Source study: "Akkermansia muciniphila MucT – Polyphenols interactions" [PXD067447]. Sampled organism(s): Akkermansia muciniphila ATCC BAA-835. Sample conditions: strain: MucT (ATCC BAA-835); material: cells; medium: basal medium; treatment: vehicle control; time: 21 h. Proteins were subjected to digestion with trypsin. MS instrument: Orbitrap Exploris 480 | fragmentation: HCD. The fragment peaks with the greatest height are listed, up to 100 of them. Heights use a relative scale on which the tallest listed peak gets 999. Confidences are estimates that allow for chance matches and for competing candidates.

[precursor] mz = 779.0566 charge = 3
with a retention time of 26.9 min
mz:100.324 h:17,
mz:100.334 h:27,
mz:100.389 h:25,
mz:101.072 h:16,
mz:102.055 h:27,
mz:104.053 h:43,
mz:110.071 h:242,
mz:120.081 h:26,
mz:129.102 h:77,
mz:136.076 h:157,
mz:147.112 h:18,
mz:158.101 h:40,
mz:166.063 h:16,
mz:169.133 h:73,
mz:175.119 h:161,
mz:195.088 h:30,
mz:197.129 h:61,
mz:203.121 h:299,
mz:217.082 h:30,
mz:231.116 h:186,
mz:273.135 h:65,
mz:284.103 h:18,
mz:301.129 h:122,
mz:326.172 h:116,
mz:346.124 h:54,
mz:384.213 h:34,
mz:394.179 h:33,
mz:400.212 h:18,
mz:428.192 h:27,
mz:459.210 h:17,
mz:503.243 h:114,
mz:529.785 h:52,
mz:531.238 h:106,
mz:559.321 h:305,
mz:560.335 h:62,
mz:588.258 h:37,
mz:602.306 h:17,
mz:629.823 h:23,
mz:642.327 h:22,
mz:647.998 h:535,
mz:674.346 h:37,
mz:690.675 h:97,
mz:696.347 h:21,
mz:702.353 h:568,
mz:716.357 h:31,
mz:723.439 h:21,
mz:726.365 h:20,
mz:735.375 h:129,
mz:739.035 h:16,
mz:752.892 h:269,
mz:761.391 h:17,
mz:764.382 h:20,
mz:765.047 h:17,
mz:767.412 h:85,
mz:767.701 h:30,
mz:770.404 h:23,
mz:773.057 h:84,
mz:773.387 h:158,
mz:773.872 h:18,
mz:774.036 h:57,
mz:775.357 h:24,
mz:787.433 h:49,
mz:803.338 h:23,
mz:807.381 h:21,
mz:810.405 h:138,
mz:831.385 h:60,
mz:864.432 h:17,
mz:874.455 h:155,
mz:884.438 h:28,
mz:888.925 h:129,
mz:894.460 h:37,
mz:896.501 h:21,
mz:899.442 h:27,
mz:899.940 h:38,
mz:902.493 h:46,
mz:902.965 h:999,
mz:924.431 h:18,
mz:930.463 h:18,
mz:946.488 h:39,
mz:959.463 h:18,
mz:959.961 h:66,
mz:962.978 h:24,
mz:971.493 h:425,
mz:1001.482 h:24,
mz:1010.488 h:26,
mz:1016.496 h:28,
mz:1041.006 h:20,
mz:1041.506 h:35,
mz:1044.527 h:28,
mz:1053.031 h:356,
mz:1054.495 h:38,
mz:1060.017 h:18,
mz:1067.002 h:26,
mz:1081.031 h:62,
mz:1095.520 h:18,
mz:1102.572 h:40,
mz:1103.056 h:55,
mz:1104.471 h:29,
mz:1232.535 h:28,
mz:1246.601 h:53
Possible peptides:
* MVYHGKDVFAERDLDAALER	99%
Modified residues: none
Molecular formula: C102H159N29O32S
Precursor mass error: +2.3 ppm
Cleavages seen: 16 of 19
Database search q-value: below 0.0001
Order not shown by the fragments: V8-F9, A10-E11, R12-D13
Peak labels: imm(E) = 102.055, imm(M) = 104.053, imm(H) = 110.071, imm(F) = 120.081, imm(Y) = 136.076, y1 = 175.119, HG internal = 195.088, a2 = 203.121, b2 = 231.116, YH-CO internal = 273.135, YH internal = 301.129, b3 = 394.179, a4 = 503.243, y9 2+ = 529.785, b4 = 531.238, y5 = 559.321, b5 = 588.258, y11 2+ = 629.823, y17 3+ = 647.998, y6 = 674.346, y18 3+ = 702.353, b6 = 716.357, y19 3+ = 735.375, y13 2+ = 752.892, y7-NH3 = 770.404, parent-H2O 3+ = 773.057, parent-NH3 3+ = 773.387, y7 = 787.433, y14 2+ = 810.405, b7 = 831.385, y15 2+ = 874.455, y8-H2O = 884.438, b15 2+ = 888.925, y16-NH3 2+ = 894.460, y16 2+ = 902.965, b16 2+ = 924.431, b17 2+ = 959.961, y17-NH3 2+ = 962.978, y17 2+ = 971.493, b18 2+ = 1016.496, y18 2+ = 1053.031, b19 2+ = 1081.031, y19 2+ = 1102.572